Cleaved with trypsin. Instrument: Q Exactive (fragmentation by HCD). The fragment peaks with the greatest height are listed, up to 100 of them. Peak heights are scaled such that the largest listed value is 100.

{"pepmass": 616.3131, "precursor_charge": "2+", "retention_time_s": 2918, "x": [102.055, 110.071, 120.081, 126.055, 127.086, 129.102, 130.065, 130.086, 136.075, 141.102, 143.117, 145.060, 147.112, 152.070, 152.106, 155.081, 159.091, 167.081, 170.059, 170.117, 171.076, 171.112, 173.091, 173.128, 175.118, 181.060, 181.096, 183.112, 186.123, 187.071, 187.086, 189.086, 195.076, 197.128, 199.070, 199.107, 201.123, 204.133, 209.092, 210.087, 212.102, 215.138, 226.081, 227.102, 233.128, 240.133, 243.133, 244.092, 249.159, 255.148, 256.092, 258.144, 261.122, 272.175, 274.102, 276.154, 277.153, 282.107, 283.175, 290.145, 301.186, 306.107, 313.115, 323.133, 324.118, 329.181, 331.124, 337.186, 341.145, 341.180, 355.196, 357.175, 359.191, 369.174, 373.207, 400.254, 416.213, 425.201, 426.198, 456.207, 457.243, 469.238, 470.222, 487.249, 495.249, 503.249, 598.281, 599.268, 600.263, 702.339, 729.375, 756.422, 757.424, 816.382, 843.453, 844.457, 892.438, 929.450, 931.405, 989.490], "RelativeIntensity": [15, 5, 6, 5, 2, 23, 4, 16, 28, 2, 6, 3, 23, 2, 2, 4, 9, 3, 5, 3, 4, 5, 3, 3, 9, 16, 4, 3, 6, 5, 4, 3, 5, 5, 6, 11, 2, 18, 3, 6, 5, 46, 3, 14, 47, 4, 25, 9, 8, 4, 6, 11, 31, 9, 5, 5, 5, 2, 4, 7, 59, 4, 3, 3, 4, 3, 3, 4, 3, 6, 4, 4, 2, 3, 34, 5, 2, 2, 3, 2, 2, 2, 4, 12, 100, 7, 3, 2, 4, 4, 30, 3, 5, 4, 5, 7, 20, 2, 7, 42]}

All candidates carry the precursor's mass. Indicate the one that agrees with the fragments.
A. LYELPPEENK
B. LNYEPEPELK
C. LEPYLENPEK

C
Matched b and y ions per candidate: 3 for A, 1 for B and 10 for C.

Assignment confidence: secure, 99%
Matched peaks:
102.06  E immonium
129.10  y1-H2O
130.09  y1-NH3
136.08  Y immonium
147.11  y1
199.11  int EP-CO
209.09  int EP-H2O
212.10  int NP
215.14  a2
226.08  int EN-H2O
227.10  int EP
233.13  int PY-CO
243.13  b2
244.09  int EN
249.16  int YL-CO
258.14  y2-H2O
261.12  int PY
276.15  y2
277.15  int YL
323.13  int ENP-H2O
341.15  int ENP
355.20  y3-H2O
357.18  int LEN
373.21  y3
469.24  y4-H2O
470.22  y4-NH3
487.25  y4
495.25  y8 2+
503.25  b4
598.28  y5-H2O
599.27  y5-NH3
729.38  y6
892.44  y7
989.49  y8